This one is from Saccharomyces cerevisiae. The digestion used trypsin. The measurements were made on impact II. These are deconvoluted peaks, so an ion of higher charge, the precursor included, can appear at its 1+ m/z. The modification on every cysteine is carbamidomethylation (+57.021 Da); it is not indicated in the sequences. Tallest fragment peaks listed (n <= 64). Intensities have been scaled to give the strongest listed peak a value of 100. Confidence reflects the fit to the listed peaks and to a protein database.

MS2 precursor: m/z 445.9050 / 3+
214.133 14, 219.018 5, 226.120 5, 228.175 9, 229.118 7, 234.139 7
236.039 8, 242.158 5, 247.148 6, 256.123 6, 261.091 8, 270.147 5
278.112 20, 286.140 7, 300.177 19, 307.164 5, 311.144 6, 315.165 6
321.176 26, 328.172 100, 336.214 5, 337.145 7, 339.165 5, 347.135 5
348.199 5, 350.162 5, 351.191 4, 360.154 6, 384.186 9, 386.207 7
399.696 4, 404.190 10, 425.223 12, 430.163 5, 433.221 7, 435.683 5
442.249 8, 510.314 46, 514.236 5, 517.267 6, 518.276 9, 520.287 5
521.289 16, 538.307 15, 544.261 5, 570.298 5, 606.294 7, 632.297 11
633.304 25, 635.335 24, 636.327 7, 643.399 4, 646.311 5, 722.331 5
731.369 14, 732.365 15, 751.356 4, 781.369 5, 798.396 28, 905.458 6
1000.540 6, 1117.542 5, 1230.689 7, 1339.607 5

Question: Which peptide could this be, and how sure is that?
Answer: {"GRNPIYNSLSSK": 0.99}

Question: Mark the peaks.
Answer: 328.172 (b3), 510.314 (a5), 798.396 (y7), 321.176 (y3), 635.335 (y6), 278.112 (internal YN), 300.177 (a3), 521.289 (y5), 538.307 (b5), 214.133 (b2), 425.223 (b4), 315.165 (internal NSL), 311.144 (b3-NH3), 781.369 (y7-NH3), 351.191 (b6^2+), 399.696 (y7^2+)

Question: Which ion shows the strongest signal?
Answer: m/z 328.172 is labelled b3, which refers to the first 3 residues (GRN), charge 1+.